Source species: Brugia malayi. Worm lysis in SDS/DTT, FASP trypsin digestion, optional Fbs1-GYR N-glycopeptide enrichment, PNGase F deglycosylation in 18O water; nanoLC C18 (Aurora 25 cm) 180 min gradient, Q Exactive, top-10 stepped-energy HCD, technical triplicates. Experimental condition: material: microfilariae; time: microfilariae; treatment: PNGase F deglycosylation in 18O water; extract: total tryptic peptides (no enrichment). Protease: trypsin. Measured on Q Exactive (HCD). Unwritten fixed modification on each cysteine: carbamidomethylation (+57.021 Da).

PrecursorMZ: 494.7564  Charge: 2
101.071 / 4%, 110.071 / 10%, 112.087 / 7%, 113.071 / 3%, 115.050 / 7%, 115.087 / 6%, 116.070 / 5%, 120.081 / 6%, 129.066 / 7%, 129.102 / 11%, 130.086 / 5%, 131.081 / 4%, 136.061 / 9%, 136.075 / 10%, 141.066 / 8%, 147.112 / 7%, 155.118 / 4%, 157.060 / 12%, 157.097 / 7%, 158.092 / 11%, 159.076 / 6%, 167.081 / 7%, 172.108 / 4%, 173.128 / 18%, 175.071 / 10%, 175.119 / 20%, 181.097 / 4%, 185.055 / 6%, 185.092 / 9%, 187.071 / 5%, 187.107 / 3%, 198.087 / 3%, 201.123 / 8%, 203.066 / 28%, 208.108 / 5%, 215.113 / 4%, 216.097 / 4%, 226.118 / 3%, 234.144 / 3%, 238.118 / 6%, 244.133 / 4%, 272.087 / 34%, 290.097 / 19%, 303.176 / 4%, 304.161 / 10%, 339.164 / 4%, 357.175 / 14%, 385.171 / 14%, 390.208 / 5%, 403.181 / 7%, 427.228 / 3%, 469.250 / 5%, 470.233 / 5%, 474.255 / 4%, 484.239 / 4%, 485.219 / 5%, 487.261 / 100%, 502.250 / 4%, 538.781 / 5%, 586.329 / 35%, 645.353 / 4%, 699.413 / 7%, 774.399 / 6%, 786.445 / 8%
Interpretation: SDSIVPSAGR, 0.99
Molecular formula: C40H69N13O16 | Calculated monoisotopic mass: 987.4985 Da | Precursor mass error: -0.3 ppm | Matched intensity: 71%
Labelled peaks:
101.071 / 4% <internal AG-CO>, 110.071 / 10% <?>, 112.087 / 7% <imm. R-NH3>, 113.071 / 3% <?>, 115.050 / 7% <?>, 115.087 / 6% <?>, 116.070 / 5% <?>, 120.081 / 6% <?>, 129.066 / 7% <internal AG>, 129.102 / 11% <?>, 130.086 / 5% <?>, 131.081 / 4% <internal SA-CO>, 136.061 / 9% <?>, 136.075 / 10% <?>, 141.066 / 8% <internal SA-H2O>, 147.112 / 7% <?>, 155.118 / 4% <?>, 157.060 / 12% <?>, 157.097 / 7% <internal PS-CO>, 158.092 / 11% <y1-NH3>, 159.076 / 6% <internal SA>, 167.081 / 7% <internal PS-H2O>, 172.108 / 4% <?>, 173.128 / 18% <internal SI-CO>, 175.071 / 10% <a2>, 175.119 / 20% <y1>, 181.097 / 4% <?>, 185.055 / 6% <b2-H2O>, 185.092 / 9% <internal PS>, 187.071 / 5% <?>, 187.107 / 3% <?>, 198.087 / 3% <internal SAG-H2O>, 201.123 / 8% <internal SI>, 203.066 / 28% <b2>, 208.108 / 5% <?>, 215.113 / 4% <y2-NH3>, 216.097 / 4% <internal SAG>, 226.118 / 3% <?>, 234.144 / 3% <?>, 238.118 / 6% <?>, 244.133 / 4% <y5++>, 272.087 / 34% <b3-H2O>, 290.097 / 19% <b3>, 303.176 / 4% <y3>, 304.161 / 10% <?>, 339.164 / 4% <?>, 357.175 / 14% <?>, 385.171 / 14% <b4-H2O>, 390.208 / 5% <y4>, 403.181 / 7% <b4>, 427.228 / 3% <?>, 469.250 / 5% <y5-H2O>, 470.233 / 5% <y5-NH3>, 474.255 / 4% <a5>, 484.239 / 4% <b5-H2O>, 485.219 / 5% <?>, 487.261 / 100% <y5>, 502.250 / 4% <b5>, 538.781 / 5% <?>, 586.329 / 35% <y6>, 645.353 / 4% <?>, 699.413 / 7% <y7>, 774.399 / 6% <?>, 786.445 / 8% <y8>